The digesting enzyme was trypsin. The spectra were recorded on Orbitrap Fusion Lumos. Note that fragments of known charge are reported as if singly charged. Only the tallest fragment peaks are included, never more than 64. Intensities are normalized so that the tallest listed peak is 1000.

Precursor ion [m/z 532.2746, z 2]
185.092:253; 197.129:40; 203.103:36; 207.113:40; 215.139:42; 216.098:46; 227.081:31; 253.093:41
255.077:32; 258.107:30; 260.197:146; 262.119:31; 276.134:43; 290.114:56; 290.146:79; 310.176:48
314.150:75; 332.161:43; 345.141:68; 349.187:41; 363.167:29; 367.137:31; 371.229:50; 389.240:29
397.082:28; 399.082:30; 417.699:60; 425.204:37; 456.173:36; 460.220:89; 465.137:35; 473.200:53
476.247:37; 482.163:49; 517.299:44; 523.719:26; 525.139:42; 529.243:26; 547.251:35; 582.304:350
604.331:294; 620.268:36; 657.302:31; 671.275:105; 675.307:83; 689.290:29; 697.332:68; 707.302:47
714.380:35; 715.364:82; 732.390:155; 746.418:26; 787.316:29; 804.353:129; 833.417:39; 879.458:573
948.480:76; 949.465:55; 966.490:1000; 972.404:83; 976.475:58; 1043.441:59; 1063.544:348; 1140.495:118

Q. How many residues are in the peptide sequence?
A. A total of 9 residues.

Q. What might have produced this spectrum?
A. PSFQSQEIK 0.99

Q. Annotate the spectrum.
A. 260.20 [y2]; 389.24 [y3]; 517.30 [y4]; 604.33 [y5]; 732.39 [y6]; 879.46 [y7]; 966.49 [y8]; 185.09 [b2]; 332.16 [b3]; 460.22 [b4]; 547.25 [b5]; 675.31 [b6]; 804.35 [b7]; 371.23 [y3-18]; 714.38 [y6-18]; 715.36 [y6-17]; 948.48 [y8-18]; 949.47 [y8-17]; 314.15 [b3-18]; 529.24 [b5-18]; 657.30 [b6-18]; 1063.54 [p]; 216.10 [internal QS]; 258.11 [internal QE]; 276.13 [internal FQ]; 345.14 [internal SQE]; 363.17 [internal SFQ]; 473.20 [internal QSQE]

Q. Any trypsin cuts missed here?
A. Zero.

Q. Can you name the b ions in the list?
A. b2, b3, b4, b5, b6 and b7.